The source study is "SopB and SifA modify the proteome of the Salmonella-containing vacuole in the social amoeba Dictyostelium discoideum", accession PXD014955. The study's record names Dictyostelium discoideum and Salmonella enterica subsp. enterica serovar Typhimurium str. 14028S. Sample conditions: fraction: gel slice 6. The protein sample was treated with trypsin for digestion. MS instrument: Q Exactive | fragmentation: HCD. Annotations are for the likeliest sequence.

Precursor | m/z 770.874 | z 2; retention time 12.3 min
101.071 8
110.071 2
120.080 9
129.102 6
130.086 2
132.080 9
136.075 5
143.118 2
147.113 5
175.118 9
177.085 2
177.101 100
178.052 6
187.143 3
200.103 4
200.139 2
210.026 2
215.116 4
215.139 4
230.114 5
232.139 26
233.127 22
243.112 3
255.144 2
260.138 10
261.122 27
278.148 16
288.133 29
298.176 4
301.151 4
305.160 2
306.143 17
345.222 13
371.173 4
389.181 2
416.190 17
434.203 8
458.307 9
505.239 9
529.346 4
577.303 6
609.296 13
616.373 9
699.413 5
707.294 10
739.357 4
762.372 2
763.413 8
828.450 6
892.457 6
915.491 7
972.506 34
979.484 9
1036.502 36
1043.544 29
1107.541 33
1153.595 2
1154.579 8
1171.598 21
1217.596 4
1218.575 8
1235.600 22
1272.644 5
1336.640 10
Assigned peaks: 175.118 y1 +R; 232.139 y2 +G; 345.222 y3 +L; 458.307 y4 +L; 529.346 y5 +A; 616.373 y6 +S; 763.413 y7 +M[Oxidation]; 892.457 y8 +E; 979.484 y9 +S; 1036.502 y10 +G; 1107.541 y11 +A; 1235.600 y12 +Q; 1336.640 y13 +T; 306.143 b2 +[Carbamidomethyl]-FT; 434.203 b3 +Q; 505.239 b4 +A; 215.116 y2-NH3; 699.413 y7-CH4SO; 828.450 y8-CH4SO; 915.491 y9-CH4SO; 972.506 y10-CH4SO; 1043.544 y11-CH4SO; 1171.598 y12-CH4SO; 1217.596 y12-H2O; 1218.575 y12-NH3; 609.296 y12-H2O(2+); 1272.644 y13-CH4SO; 288.133 b2-H2O; 416.190 b3-H2O; 177.101 a1; 278.148 a2; 200.103 internal QA; 230.114 internal TQ; 301.151 internal TQA; 101.071 Q immonium; 120.080 F immonium
Interpretation: [Carbamidomethyl]-FTQAGSEM[Oxidation]SALLGR
Match probability: 0.80